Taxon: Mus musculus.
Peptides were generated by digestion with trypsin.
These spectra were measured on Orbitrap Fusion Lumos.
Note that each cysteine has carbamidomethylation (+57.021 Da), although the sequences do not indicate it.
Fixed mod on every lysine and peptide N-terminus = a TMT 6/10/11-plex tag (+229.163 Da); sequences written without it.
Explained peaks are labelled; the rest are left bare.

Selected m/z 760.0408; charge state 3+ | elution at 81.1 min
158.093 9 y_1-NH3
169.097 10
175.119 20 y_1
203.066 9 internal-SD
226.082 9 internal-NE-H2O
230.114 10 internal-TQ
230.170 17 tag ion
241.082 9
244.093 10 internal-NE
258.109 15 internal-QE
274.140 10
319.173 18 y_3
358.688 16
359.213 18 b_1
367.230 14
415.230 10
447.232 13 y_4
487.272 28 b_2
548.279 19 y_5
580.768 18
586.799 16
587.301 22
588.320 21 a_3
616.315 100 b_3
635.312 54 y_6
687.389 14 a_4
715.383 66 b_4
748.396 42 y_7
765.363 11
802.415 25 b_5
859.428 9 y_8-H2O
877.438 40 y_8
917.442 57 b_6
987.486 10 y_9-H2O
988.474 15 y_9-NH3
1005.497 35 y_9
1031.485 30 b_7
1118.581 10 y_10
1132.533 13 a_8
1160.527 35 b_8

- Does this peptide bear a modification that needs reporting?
  Negative.

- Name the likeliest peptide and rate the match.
  EQEVSDNELQELSTQGSR
Probability correct: 0.99
Could also be: n/a

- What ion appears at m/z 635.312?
  The peak at m/z 635.312 belongs to y_6, i.e. the last 6 residues (STQGSR), charge 1+.

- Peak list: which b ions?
  b1, b2, b3, b4, b5, b6, b7 and b8.

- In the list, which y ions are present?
  y1, y3, y4, y5, y6, y7, y8, y9 and y10.

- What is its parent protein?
  Clusterin (Clu, Q06890), residues 22 to 39.